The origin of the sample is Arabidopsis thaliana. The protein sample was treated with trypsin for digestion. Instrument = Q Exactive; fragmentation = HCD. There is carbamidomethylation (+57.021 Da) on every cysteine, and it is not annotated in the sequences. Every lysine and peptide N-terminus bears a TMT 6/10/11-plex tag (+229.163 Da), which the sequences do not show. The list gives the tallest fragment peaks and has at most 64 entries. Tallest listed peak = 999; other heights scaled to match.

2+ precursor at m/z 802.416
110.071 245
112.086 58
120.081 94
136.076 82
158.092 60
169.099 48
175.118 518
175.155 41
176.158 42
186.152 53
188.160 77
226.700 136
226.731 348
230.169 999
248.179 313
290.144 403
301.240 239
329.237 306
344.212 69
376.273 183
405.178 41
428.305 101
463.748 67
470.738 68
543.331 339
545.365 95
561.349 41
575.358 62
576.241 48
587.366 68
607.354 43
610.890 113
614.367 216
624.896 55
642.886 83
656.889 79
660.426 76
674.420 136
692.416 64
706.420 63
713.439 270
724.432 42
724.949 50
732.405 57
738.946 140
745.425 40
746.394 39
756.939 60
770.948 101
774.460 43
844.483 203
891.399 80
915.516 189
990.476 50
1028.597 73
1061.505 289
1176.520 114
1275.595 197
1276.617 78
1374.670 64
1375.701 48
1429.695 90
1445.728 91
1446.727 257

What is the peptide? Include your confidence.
{"VVDAVMAIGNDDR": "99%"}

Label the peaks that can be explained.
{"y1": 175.12, "y2": 290.14, "y3": 405.18, "y5": 576.24, "y8": 891.40, "y9": 990.48, "y10": 1061.51, "y11": 1176.52, "y12": 1275.60, "b1": 329.24, "b2": 428.31, "b3": 543.33, "b4": 614.37, "b5": 713.44, "b6": 844.48, "b7": 915.52, "b8": 1028.60, "b12": 1429.70, "y1-NH3": 158.09, "a1": 301.24, "immonium R-NH3": 112.09, "tag ion": 230.17, "y12 M+1": 1276.62}

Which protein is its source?
T-complex protein 1 subunit eta (CCT7, Q9SF16), residues 182 to 194.

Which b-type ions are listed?
b1, b2, b3, b4, b5, b6, b7, b8 and b12.

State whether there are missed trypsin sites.
Zero.

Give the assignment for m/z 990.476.
At m/z 990.476 the ion is y9, which denotes the last 9 residues (VMAIGNDDR), charge 1+.